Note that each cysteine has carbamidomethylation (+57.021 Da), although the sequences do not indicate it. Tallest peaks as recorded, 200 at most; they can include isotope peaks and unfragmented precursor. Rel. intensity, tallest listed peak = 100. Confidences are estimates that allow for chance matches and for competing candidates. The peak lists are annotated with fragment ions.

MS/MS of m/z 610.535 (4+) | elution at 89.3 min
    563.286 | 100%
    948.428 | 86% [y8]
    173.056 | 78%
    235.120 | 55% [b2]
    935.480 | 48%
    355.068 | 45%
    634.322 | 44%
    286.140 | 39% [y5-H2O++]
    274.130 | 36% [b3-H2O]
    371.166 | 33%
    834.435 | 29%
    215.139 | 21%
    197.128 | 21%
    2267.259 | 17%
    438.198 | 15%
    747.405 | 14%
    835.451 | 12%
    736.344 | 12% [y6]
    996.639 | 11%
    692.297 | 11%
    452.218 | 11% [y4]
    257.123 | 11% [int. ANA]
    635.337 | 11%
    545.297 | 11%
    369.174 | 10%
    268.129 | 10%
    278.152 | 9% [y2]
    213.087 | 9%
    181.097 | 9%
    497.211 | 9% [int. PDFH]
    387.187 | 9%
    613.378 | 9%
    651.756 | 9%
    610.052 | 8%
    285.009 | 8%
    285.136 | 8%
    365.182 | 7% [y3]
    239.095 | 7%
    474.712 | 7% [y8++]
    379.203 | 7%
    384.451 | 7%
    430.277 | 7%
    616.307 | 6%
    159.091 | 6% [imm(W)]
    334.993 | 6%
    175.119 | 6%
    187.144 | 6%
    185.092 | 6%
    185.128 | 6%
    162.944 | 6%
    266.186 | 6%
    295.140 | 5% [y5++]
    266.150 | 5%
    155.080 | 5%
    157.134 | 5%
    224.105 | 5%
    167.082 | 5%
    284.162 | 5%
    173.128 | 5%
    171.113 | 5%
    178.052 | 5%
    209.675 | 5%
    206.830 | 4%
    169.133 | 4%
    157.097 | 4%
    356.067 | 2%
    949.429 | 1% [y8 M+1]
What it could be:
1. HPGWVDTPTIANAMPDFHSSMK (0.85)
2. another sequence or form (0.15)
Mods: none
Theoretical neutral mass: 2438.1147 Da
Peptide ends: one end was not made by the enzyme
Residues whose order the peaks leave open: H1-P2, G3-M14, P15-D16, M21-K22

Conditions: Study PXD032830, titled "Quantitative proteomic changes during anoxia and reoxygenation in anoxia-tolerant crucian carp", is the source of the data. The study asks how the proteome of the anoxia-tolerant crucian carp responds to anoxia and reoxygenation. Brain, heart and liver from fish kept in normoxia, five days of anoxia, or five days of anoxia plus one day of reoxygenation (six fish per group) were analysed by label-free proteomics. Proteins were cut into peptides with trypsin. MS/MS acquired on Q Exactive.